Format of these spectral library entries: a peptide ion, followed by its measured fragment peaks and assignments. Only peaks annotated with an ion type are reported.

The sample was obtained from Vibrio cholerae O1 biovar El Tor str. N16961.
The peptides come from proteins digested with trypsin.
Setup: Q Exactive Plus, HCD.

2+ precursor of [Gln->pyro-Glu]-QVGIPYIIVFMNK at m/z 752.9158
120.081   4 [imm F]
129.102   12 [y1-H2O]
183.113   4 [a2]
211.108   6 [b2]
244.128   6 [y2-NH3]
261.154   14 [y2]
268.128   5 [b3]
326.240   4 [int(IIV)]
353.217   81 [a4]
374.206   46 [int(IPY)]
381.211   7 [b4]
392.193   13 [y3]
487.289   30 [int(IPYI)]
539.260   40 [y4]
586.356   23 [int(PYIIV)]
638.334   34 [y5]
733.422   17 [int(PYIIVF)]
864.494   45 [y7]
1027.553   14 [y8]
1107.593   4 [y9-NH3]
1124.613   100 [y9]
Estimated probability: 0.99

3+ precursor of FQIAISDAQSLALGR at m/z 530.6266
101.070   10 [imm Q]
120.080   88 [imm F]
173.127   11 [int(IS-CO)]
175.118   28 [y1]
201.122   35 [int(IS)]
232.140   14 [y2]
259.107   9 [b2-NH3]
276.133   52 [b2]
345.222   15 [y3]
416.259   95 [y4]
460.253   17 [b4]
573.335   15 [b5]
616.375   100 [y6]
727.410   14 [y7-NH3]
Estimated probability: 0.99

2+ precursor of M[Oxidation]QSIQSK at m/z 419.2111
101.071   56 [imm Q]
129.102   83 [y1-H2O]
130.086   57 [y1-NH3]
147.112   100 [y1]
212.101   9 [b2-CH4SO]
234.145   70 [y2]
276.098   22 [b2]
344.190   20 [y3-H2O]
345.173   41 [y3-NH3]
362.199   30 [y3]
363.128   11 [b3]
387.205   24 [p-CH4SO++]
475.280   30 [y4]
562.318   85 [y5]
673.350   51 [y6-NH3]
Estimated probability: 0.99

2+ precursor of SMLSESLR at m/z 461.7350
104.053   3 [imm M]
158.091   6 [y1-NH3]
173.128   6 [int(LS-CO)]
175.118   22 [y1]
191.084   58 [a2]
201.123   9 [int(LS)]
219.079   30 [b2]
271.175   5 [y2-NH3]
288.202   2 [y2]
358.207   3 [y3-NH3]
375.233   11 [y3]
504.276   16 [y4]
591.307   80 [y5]
686.378   6 [y6-H2O]
704.390   100 [y6]
Estimated probability: 0.99

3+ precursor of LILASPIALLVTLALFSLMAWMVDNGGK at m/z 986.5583
120.080   23 [imm F]
159.091   7 [imm W]
185.127   13 [int(LA)]
199.180   79 [a2]
204.134   5 [y2]
227.175   100 [b2]
254.150   12 [int(LAS-H2O)]
261.156   19 [y3]
272.159   7 [int(LAS)]
298.210   6 [int(ILA)]
340.257   35 [b3]
358.171   5 [y4-NH3]
375.198   33 [y4]
385.240   24 [int(ILAS)]
389.163   6 [int(MAW)]
395.263   13 [int(PIAL)]
411.294   29 [b4]
470.329   6 [a5]
480.316   14 [b5-H2O]
490.224   54 [y5]
498.327   25 [b5]
508.351   6 [int(PIALL)]
589.290   50 [y6]
595.380   7 [b6]
708.461   13 [b7]
720.331   54 [y7]
779.493   14 [b8]
889.393   6 [y8-NH3]
892.585   32 [b9]
906.412   85 [y8]
977.447   57 [y9]
1005.660   19 [b10]
1108.485   64 [y10]
1187.766   12 [b12-H2O]
1221.568   16 [y11]
1308.604   26 [y12]
1455.673   27 [y13]
Estimated probability: 0.99